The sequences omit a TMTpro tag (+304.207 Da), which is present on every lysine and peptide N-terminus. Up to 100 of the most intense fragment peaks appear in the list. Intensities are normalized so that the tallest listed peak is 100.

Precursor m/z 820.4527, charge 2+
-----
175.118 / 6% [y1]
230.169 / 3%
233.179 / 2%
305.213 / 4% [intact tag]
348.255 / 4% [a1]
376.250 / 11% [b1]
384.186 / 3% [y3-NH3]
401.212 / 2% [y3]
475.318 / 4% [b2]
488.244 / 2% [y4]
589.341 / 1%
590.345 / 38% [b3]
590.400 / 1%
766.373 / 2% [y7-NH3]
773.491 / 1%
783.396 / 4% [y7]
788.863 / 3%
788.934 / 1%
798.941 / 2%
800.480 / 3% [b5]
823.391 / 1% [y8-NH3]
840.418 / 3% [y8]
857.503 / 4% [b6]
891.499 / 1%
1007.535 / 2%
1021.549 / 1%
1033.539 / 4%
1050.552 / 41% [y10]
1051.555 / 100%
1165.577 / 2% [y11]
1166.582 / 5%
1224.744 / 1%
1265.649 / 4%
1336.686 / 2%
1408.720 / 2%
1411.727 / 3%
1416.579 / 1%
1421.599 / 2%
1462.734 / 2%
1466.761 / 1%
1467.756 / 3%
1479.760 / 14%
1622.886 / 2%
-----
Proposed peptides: {"AVDPLGPPTSPER": "confident"}
Modifications: only the fixed ones
Chemical formula: C66[13C]7H119N17[15N]2O23
Monoisotopic mass: 1638.8902 Da
Bond coverage: 8 of 12
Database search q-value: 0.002
Source protein: Titin (Ttn, A2ASS6)
Species: Mus musculus

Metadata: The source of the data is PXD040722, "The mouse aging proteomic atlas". The sample was prepared from Mus musculus. Recorded for this sample: strain: C57BL/6J; genotype: wild type; mixed in run: ages 6, 15, 24 and 30 months. Protease: trypsin. For these measurements the instrument was Orbitrap Fusion Lumos.